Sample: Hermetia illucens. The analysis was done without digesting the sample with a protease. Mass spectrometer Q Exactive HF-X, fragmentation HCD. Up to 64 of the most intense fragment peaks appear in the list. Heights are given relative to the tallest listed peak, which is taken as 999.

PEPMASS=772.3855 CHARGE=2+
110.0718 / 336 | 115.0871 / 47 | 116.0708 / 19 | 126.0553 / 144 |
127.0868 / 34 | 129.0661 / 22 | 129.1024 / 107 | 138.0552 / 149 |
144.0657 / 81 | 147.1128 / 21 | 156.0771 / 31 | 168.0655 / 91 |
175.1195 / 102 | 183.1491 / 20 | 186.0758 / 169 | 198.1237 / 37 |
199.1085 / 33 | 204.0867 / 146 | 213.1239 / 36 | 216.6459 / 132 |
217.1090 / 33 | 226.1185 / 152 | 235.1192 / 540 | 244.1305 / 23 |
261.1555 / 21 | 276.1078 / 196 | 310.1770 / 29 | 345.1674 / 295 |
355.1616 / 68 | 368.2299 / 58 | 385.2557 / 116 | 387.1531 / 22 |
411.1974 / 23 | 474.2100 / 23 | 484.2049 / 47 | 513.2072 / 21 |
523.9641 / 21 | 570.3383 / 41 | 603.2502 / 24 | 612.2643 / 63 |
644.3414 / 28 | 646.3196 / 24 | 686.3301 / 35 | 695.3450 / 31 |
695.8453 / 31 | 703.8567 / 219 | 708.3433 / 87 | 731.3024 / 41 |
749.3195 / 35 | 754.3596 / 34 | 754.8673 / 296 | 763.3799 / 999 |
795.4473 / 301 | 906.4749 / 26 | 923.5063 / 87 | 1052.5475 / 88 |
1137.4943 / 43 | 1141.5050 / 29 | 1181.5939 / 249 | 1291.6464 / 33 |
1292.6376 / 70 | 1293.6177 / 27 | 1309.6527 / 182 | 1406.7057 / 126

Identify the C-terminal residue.
Arginine (R)

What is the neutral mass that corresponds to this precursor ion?
1542.756 Da, where the mass equals 2 times (m/z − 1.00728).

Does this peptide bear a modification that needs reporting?
No, none.

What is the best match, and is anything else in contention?
HPQEEQPQGQPIR
Assignment confidence: 0.99

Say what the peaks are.
175.1195	y1+
385.2557	y3+
570.3383	y5+
795.4473	y7+
923.5063	y8+
1052.5475	y9+
1181.5939	y10+
1309.6527	y11+
1406.7057	y12+
703.8567	y12++
235.1192	b2+
749.3195	b6+
368.2299	y3-NH3+
906.4749	y8-NH3+
1291.6464	y11-H2O+
646.3196	y11-H2O++
695.3450	y12-NH3++
217.1090	b2-H2O+
345.1674	b3-H2O+
474.2100	b4-H2O+
603.2502	b5-H2O+
1141.5050	b10-H2O+
763.3799	parent-H2O++
198.1237	internal-PQ-CO
226.1185	internal-PQ
355.1616	internal-PQE
387.1531	internal-QEE
411.1974	internal-QPQG
484.2049	internal-PQEE
612.2643	internal-PQEEQ
110.0718	imm(H)
695.8453	y12-NH3++ M+1

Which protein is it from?
Uncharacterized protein (HERILL_LOCUS5467, A0A7R8ULW8), residues 112 to 124.

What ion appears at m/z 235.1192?
The ion b2+ accounts for m/z 235.1192: the first 2 residues (HP), charge 1+.